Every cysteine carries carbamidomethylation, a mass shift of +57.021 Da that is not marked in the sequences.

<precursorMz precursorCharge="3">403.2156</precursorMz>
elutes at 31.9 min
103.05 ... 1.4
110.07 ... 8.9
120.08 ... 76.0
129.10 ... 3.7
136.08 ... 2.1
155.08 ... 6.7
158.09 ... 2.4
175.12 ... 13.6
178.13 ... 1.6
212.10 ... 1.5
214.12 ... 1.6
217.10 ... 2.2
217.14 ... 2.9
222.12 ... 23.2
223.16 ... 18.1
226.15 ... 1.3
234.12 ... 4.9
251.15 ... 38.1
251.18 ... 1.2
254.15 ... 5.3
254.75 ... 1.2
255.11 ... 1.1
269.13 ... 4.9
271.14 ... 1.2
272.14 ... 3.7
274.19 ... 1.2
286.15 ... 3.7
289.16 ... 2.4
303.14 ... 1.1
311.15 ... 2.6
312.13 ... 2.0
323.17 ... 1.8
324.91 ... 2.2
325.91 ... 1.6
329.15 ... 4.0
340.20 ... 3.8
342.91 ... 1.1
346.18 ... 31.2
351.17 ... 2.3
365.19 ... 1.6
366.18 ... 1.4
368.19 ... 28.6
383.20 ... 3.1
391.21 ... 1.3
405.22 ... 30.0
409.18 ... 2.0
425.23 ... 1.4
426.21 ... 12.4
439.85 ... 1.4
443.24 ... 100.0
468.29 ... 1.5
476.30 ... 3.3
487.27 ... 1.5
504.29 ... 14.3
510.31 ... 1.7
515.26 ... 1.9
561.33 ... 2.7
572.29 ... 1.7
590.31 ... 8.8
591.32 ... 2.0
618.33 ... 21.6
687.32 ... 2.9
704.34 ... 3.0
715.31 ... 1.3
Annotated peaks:
* 175.12 = y1 +R
* 289.16 = y2 +N
* 346.18 = y3 +G
* 443.24 = y4 +P
* 222.12 = y4^2+
* 590.31 = y5 +F
* 704.34 = y6 +N
* 251.15 = b2 +HL
* 405.22 = b4 +PG
* 504.29 = b5 +V
* 618.33 = b6 +N
* 383.20 = b7^2+ +F
* 158.09 = y1-17
* 272.14 = y2-17
* 329.15 = y3-17
* 426.21 = y4-17
* 687.32 = y6-17
* 223.16 = a2
* 476.30 = a5
* 155.08 = internal PG
* 214.12 = internal VN
* 254.15 = internal PGV
* 269.13 = internal PGN
* 271.14 = internal GVN
* 368.19 = internal PGVN
* 515.26 = internal PGVNF
* 110.07 = imm. H
* 120.08 = imm. F
Ranking:
1. HLPGVNFPGNR (99%)
Modifications: none; Formula: C54H82N18O14; Monoisotopic mass: 1206.6258 Da; Mass error: -0.7 ppm; Explained intensity: 87%; Bonds covered: 8 of 10; Measured neutral mass: 1206.625 Da; Residues whose order the peaks leave open: H1-L2, P3-G4

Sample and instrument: Sample details: run type: standard. Fragmentation used: HCD. The peptides are synthetic standards.